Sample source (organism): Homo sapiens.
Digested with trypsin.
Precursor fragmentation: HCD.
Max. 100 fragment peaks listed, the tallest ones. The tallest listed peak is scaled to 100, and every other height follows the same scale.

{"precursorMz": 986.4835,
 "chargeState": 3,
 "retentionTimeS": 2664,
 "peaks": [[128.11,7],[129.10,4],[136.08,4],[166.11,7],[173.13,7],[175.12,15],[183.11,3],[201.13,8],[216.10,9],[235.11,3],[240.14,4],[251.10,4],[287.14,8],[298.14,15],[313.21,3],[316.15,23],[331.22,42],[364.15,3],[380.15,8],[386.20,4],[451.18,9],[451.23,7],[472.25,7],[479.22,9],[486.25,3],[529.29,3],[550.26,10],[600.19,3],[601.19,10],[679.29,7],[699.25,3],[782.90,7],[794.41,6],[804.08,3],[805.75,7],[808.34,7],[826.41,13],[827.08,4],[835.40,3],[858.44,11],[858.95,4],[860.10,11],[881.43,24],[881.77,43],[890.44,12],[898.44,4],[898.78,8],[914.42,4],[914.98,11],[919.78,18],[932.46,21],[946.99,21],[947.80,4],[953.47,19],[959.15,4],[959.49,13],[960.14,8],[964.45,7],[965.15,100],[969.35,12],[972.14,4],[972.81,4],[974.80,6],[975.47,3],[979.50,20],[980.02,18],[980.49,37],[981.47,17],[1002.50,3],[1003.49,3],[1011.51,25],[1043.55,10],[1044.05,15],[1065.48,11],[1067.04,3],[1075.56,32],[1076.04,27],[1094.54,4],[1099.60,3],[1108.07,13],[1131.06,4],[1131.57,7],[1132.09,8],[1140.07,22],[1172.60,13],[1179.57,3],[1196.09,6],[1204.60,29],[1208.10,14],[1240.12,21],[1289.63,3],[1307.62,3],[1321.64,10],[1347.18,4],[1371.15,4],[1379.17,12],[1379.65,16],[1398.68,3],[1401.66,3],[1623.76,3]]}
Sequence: VTDYAEEKEIQSSNLETAM[+15.9949]SVIGDRR
Confidence: 99%
Mods: oxidation on M19 | Elemental formula: C122H201N35O48S | Mass error: +6.9 ppm | Intensity explained: 63% | Organism: Homo sapiens | Observed mass: 2956.429 Da
Assignments: 136.08: imm Y; 166.11: y2++; 173.13: a2; 175.12: y1; 183.11: b2-H2O; 201.13: b2; 216.10: QS internal; 235.11: YA internal; 298.14: b3-H2O; 313.21: y2-H2O; 316.15: b3; 331.22: y2; 364.15: YAE internal; 380.15: TDY internal; 479.22: b4; 486.25: y4-NH3; 550.26: b5; 679.29: b6; 782.90: y14++; 794.41: y15-CH4SO++; 808.34: b7; 826.41: y15++; 881.43: y16-H2O++; 890.44: y16++; 914.98: y17-CH4SO++; 932.46: y8-NH3; 946.99: y17++; 965.15: prec-CH4SO+++; 979.50: y18-CH4SO++; 980.49: prec-H2O+++; 1002.50: y9-H2O; 1003.49: y9-NH3; 1011.51: y18++; 1043.55: y19-CH4SO++; 1044.05: y19-CH4SO++ 13C; 1065.48: b9; 1067.04: y19-NH3++; 1075.56: y19++; 1108.07: y20-CH4SO++; 1131.06: y20-H2O++; 1131.57: y20-NH3++; 1140.07: y20++; 1172.60: y21-CH4SO++; 1196.09: y21-NH3++; 1204.60: y21++; 1240.12: y22++; 1321.64: y23++; 1379.17: y24++